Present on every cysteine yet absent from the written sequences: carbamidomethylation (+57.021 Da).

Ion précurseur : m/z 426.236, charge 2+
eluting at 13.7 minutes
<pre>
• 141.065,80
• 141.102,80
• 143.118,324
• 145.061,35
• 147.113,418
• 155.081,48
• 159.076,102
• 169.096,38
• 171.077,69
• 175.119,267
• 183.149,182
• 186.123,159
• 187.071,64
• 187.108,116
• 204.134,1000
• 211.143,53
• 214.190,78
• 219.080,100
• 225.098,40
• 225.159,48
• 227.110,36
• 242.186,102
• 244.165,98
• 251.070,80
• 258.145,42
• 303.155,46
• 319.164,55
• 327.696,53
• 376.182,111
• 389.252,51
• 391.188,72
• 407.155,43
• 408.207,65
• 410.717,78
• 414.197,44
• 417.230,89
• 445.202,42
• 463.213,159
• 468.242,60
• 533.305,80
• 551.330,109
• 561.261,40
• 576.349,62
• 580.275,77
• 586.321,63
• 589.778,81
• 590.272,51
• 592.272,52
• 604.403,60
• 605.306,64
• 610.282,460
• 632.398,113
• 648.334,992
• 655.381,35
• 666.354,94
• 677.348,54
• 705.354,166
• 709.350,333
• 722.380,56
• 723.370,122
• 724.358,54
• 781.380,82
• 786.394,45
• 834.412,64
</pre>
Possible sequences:
#1 K(+14.02)VFSGDGK (0.90)
Molecular formula: C38H62N10O12
Intensity explained: 57%
Cleavages seen: 7 of 7
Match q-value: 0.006
From protein: Complement component C7 (C7, P10643)
Protein positions: 167-174
Species: Homo sapiens
Measured neutral mass: 850.457 Da
What each peak is:
204.13  y2
648.33  b6
610.28  y6
147.11  y1
709.35  y7
705.35  b7
463.21  y5
186.12  y2-H2O
187.11  y2-NH3
376.18  y4
242.19  b2
417.23  precursor-H2O²⁺
533.31  b5
214.19  a2
319.16  y3
592.27  y6-H2O
389.25  b3
225.16  b2-NH3
407.16  int. FSGD
445.20  y5-H2O
145.06  int. SG

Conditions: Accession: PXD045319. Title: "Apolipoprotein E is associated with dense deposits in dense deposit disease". The sample was taken from Homo sapiens. The sample: material: laser-microdissected glomeruli (FFPE kidney biopsy); clinical group: C3 glomerulonephritis. The digesting enzyme was trypsin.